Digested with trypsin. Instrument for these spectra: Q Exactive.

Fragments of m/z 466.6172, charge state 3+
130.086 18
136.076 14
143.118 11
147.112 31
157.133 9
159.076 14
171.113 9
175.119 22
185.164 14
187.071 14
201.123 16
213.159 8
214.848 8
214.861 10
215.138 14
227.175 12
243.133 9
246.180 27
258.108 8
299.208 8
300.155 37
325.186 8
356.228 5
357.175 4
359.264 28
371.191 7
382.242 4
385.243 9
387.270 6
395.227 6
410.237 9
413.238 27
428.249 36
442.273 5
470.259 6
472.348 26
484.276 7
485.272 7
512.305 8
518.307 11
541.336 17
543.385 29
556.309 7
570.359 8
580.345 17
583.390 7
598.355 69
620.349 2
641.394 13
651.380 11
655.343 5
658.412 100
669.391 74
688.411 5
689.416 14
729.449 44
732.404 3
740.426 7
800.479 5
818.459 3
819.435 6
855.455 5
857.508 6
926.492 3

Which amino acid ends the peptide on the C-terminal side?
Lysine (K).

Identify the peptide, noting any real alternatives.
- KGIELGAAN[Deamidated]ALLVK [0.99]

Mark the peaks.
y1+ at 147.112, y2+ at 246.180, y3+ at 359.264, y4+ at 472.348, y5+ at 543.385, y6+ at 658.412, y7+ at 729.449, y8+ at 800.479, y9+ at 857.508, b3+ at 299.208, b4+ at 428.249, b5+ at 541.336, b6+ at 598.355, b7+ at 669.391, b8+ at 740.426, b9+ at 855.455, b10+ at 926.492, y1-NH3+ at 130.086, b4-H2O+ at 410.237, b6-H2O+ at 580.345, b7-H2O+ at 651.380, a6+ at 570.359, a7+ at 641.394, int GI-CO at 143.118, int AN[Deamidated]-CO at 159.076, int GI at 171.113, int LV-CO at 185.164, int AN[Deamidated] at 187.071, int LV at 213.159, int IE-CO at 215.138, int LL at 227.175, int IE at 243.133, int AAN[Deamidated] at 258.108, int GIE at 300.155, int ELGA at 371.191, int GIEL at 413.238

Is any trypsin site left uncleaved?
1, on the C-terminal side of K1.

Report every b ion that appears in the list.
b3, b4, b5, b6, b7, b8, b9 and b10.